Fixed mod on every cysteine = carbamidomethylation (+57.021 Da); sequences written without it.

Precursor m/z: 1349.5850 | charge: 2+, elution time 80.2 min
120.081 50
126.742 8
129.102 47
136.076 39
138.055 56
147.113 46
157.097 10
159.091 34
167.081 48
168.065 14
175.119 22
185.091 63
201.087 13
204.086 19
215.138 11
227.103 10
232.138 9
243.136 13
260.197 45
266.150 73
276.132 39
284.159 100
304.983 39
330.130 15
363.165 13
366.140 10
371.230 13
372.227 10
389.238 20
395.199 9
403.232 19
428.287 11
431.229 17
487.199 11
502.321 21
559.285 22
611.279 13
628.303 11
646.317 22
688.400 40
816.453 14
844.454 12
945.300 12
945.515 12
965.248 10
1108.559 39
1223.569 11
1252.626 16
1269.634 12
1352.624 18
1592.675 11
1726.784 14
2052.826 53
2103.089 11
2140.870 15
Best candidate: PSVFQSPDDDEEEDYEQWLEIK
Confidence: confident, 99%
Modifications: none
Elemental formula: C119H168N26O46
Monoisotopic mass: 2697.1606 Da
Mass error: -1.9 ppm
Matched intensity: 69%
Bonds covered: 14 of 21
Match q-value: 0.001
Taxon: Mus musculus
Measured neutral mass: 2697.155 Da
What each peak is: {"imm(F)": 120.08, "y(1)-H2O": 129.10, "imm(Y)": 136.08, "y(1)": 147.11, "a(2)": 157.10, "imm(W)": 159.09, "b(2)-H2O": 167.08, "b(2)": 185.09, "y(2)": 260.20, "b(3)-H2O": 266.15, "internal-FQ": 276.13, "b(3)": 284.16, "internal-FQS": 363.17, "y(3)-H2O": 371.23, "y(3)": 389.24, "a(4)": 403.23, "b(4)": 431.23, "y(4)": 502.32, "b(5)": 559.29, "b(6)-H2O": 628.30, "b(6)": 646.32, "y(5)": 688.40, "y(6)": 816.45, "y(7)": 945.52, "y(8)": 1108.56, "y(10)": 1352.62, "y(16)": 2052.83}

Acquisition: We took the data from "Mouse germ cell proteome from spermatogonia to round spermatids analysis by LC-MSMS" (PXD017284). Sample: Mus musculus. Sample details: material: male germ cells; fraction: fraction 1. The enzyme used for digestion was trypsin. Instrument: Q Exactive HF; fragmentation: HCD.